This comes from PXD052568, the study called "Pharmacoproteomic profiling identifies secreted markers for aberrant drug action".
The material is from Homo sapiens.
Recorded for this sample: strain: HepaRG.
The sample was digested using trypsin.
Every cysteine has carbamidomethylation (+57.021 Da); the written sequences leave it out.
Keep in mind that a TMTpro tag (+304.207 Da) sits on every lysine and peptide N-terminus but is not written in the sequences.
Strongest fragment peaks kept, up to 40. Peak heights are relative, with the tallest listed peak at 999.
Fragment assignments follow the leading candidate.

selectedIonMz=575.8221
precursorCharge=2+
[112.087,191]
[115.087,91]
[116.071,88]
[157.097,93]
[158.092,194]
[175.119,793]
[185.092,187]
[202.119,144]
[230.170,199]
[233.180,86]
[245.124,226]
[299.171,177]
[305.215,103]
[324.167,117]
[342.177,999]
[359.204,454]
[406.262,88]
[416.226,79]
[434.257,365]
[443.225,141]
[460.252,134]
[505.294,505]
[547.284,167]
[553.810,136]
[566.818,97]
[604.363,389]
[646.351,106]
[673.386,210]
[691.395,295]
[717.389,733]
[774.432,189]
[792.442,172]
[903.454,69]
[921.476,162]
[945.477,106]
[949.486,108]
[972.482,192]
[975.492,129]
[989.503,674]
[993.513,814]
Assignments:
  175.12 y1 +R
  359.20 y3 +PS
  460.25 y4 +T
  547.28 y5 +S
  646.35 y6 +V
  717.39 y7 +A
  434.26 b1 +E
  505.29 b2 +A
  604.36 b3 +V
  691.40 b4 +S
  792.44 b5 +T
  158.09 y1-NH3
  245.12 y2-NH3
  342.18 y3-NH3
  443.23 y4-NH3
  673.39 b4-H2O
  774.43 b5-H2O
  406.26 a1
  566.82 p-H2O^2
  157.10 int PS-CO
  185.09 int PS
  112.09 imm R-NH3
  305.22 intact tag
Peptide call: EAVSTPSR, probability 0.99
Modifications: only the fixed ones; Calculated monoisotopic mass: 1149.6314 Da; Matched intensity: 67%; Bond coverage: 6 of 7; From protein: Coiled-coil domain-containing protein 50 (CCDC50, Q8IVM0); Protein positions: 158-165; Neutral mass: 1149.630 Da